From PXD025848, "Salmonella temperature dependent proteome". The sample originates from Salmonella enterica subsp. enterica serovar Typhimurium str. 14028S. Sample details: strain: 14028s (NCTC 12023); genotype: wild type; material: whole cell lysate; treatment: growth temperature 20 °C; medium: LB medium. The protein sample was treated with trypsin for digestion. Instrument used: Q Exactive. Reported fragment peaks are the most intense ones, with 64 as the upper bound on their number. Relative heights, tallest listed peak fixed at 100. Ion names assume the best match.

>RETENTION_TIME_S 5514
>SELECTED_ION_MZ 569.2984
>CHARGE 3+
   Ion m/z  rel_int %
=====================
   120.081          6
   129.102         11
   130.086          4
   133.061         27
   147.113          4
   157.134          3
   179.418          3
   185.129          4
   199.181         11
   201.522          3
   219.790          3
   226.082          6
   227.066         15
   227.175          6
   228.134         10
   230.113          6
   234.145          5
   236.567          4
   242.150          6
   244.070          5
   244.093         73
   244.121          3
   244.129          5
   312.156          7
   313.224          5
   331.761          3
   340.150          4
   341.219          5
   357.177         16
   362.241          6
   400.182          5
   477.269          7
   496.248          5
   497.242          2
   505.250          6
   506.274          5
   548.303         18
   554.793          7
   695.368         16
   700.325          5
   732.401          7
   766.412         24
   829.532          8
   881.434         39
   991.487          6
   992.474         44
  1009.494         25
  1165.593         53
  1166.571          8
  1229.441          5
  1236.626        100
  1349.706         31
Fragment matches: 147.113 is y1 | 234.145 is y2 | 362.241 is y3 | 477.269 is y4 | 548.303 is y5 | 695.368 is y6 | 766.412 is y7 | 881.434 is y8 | 1009.494 is y9 | 505.250 is y9^2 | 554.793 is y10^2 | 1165.593 is y11 | 1236.626 is y12 | 1349.706 is y13 | 244.093 is b2 | 357.177 is b3 | 129.102 is y1-H2O | 130.086 is y1-NH3 | 991.487 is y9-H2O | 992.474 is y9-NH3 | 496.248 is y9-H2O^2 | 226.082 is b2-H2O | 227.066 is b2-NH3 | 340.150 is b3-NH3 | 157.134 is int(IA-CO) | 185.129 is int(IA) | 199.181 is int(LI-CO) | 227.175 is int(LI) | 228.134 is int(VQ) | 242.150 is int(QL) | 244.129 is int(DK) | 341.219 is int(IAGV) | 400.182 is int(GVQD) | 120.081 is imm F
Suggested sequence: DQLIAGVQDAFADKSK (0.99)
Mods: none
Molecular formula: C74H120N20O26
Monoisotopic mass: 1704.8683 Da
Precursor error: +3.0 ppm
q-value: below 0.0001
Order taken from the database: D1-Q2